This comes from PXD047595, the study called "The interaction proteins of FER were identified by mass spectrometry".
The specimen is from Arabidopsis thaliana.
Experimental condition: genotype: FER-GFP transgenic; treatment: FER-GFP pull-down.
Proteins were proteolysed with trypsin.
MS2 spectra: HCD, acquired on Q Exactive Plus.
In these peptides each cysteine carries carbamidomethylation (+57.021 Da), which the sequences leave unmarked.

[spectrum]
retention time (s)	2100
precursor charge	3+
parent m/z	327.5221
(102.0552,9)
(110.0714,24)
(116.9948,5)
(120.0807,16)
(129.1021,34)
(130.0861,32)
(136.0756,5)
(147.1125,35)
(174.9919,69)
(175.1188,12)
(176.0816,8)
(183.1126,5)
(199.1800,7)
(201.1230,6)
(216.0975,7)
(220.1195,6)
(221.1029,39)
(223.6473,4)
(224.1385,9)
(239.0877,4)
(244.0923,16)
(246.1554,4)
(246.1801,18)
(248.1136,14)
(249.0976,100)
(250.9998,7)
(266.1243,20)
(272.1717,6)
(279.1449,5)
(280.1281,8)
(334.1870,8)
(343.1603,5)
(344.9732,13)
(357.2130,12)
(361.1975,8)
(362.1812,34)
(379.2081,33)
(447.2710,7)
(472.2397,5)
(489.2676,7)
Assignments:
- 147.11: y1
- 246.18: y2
- 489.27: y4
- 266.12: b2
- 379.21: b3
- 129.10: y1-18
- 130.09: y1-17
- 357.21: y3-18
- 472.24: y4-17
- 248.11: b2-18
- 249.10: b2-17
- 361.20: b3-18
- 362.18: b3-17
- 216.10: internal-NE-28
- 244.09: internal-NE
- 343.16: internal-NEV
- 102.06: immonium E
- 110.07: immonium H
Peptide: QHLINEVK
Estimated confidence: 0.65
Other candidates: QHLLNEVK - 0.30
Observed mass: 979.544 Da